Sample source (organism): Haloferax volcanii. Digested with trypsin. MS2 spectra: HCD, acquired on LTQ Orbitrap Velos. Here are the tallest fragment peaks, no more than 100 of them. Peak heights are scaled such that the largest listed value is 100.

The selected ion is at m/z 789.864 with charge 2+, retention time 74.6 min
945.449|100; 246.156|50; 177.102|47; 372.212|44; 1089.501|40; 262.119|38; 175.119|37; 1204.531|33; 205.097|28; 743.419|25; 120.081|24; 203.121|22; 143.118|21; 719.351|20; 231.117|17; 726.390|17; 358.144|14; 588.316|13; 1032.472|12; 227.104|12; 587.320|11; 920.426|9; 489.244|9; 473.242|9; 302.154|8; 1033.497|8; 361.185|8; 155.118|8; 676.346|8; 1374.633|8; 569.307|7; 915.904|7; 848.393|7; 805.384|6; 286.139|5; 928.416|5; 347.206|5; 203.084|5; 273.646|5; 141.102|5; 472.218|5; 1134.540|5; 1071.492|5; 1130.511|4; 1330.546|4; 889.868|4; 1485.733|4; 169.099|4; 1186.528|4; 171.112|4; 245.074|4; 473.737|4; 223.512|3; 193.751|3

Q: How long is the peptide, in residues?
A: Residue count: 15.

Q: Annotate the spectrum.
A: 175.119 is y1 +R, 246.156 is y2 +A, 361.185 is y3 +N(+0.98), 489.244 is y4 +Q, 588.316 is y5 +V, 719.351 is y6 +M, 848.393 is y7 +E, 945.449 is y8 +P, 1032.472 is y9 +S, 1089.501 is y10 +G, 1204.531 is y11 +D, 1374.633 is y13 +GL, 205.097 is b2 +GF, 262.119 is b3 +G, 928.416 is y8-NH3, 1071.492 is y10-H2O, 472.218 is b5-H2O, 177.102 is a2, 143.118 is int(GL-CO), 171.112 is int(GL), 203.121 is int(MV-CO), 227.104 is int(PE), 231.117 is int(MV), 286.139 is int(GLD), 358.144 is int(PEM), 120.081 is Imm-F

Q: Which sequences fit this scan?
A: GFGLDGSPEMVQN(+0.98)AR
Est. probability: 99%

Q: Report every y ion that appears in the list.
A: y1, y2, y3, y4, y5, y6, y7, y8, y9, y10, y11 and y13.

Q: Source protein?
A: Class I SAM-dependent methyltransferase (JK351_06460, A0A8T5C9S0), residues 65 to 79; it is shared, with other genes numbering 2.